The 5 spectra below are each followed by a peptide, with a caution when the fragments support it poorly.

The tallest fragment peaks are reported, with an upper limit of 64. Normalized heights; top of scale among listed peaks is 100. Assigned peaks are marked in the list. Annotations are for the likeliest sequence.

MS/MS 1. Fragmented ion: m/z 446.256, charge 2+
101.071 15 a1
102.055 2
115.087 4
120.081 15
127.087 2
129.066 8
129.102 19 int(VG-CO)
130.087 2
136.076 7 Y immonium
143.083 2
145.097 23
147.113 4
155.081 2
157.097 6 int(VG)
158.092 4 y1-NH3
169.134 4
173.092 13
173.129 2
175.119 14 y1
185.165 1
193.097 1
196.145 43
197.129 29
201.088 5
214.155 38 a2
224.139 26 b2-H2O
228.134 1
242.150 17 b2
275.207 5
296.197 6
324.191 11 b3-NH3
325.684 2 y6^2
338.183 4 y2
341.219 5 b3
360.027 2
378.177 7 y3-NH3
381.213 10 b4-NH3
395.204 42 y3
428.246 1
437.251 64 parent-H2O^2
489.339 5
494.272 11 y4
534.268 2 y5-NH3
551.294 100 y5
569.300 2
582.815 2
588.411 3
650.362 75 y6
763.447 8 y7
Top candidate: QLVGVGYR - near certain
Mods: none; Formula: C40H66N12O11; Backbone bonds with an ion: 7 of 7; Observed mass: 890.497 Da; Residues whose order the peaks leave open: none

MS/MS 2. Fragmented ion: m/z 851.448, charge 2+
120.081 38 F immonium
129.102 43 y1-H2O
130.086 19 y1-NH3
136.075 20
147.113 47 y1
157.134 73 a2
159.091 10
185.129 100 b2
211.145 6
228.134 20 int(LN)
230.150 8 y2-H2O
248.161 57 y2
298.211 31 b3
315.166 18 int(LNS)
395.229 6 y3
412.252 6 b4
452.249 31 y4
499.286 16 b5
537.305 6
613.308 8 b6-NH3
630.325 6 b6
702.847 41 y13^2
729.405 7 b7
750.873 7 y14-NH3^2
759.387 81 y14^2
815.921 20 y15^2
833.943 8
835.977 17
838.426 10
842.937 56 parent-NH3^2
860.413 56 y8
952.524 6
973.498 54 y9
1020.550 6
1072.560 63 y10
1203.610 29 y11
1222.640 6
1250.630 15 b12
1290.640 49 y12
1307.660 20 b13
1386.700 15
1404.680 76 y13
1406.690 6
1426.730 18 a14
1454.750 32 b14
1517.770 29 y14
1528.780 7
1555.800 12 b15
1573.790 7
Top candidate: ALLNSMVIGVTEGFTK + a sodium ion in place of a proton (+21.982 Da) (site open) - very likely
Observed mass: 1700.881 Da

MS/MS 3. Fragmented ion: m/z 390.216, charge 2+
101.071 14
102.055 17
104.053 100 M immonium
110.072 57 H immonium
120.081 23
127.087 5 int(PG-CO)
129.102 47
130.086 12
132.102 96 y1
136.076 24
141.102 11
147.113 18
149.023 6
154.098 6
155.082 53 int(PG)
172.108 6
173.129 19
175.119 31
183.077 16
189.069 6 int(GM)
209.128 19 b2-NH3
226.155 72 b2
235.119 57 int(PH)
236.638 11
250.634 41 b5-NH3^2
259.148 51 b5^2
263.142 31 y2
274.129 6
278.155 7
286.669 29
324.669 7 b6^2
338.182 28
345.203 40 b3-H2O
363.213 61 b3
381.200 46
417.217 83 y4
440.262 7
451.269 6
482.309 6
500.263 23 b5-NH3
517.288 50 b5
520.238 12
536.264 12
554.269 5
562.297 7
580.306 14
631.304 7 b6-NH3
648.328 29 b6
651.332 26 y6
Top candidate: KPHPGML - very likely
Mods: none; Formula: C35H58N10O8S; Backbone bonds with an ion: 5 of 6; Observed mass: 778.417 Da; Residues whose order the peaks leave open: P4-G5

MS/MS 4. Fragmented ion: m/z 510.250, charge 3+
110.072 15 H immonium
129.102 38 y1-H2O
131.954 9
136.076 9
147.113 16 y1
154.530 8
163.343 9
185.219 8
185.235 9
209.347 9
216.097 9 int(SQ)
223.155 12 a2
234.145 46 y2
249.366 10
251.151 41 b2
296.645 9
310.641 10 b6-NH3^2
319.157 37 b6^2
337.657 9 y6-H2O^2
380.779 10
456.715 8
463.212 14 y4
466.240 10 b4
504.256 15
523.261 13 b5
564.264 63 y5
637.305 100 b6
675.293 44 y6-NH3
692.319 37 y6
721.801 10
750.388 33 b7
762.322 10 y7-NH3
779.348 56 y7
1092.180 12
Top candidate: LHSQGNLSQTNN(+0.98)SK - likely / LHSQGNLSQTN(+0.98)NSK - long shot
Localization is not certain.
Observed mass: 1527.728 Da

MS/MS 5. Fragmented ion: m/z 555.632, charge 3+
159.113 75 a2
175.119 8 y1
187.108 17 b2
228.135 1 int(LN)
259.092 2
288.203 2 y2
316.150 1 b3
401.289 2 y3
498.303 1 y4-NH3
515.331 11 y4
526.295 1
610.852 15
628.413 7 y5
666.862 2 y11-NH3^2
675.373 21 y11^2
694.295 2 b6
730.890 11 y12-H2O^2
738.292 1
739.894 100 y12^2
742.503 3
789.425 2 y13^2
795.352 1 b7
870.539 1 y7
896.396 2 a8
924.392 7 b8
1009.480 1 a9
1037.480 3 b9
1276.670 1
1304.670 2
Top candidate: SVEELNTELLNLLR with a sodium ion in place of a proton (+21.982 Da); the site is not settled - very likely
Observed mass: 1663.874 Da

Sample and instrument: Proteolysis: trypsin. The instrument used was Q Exactive.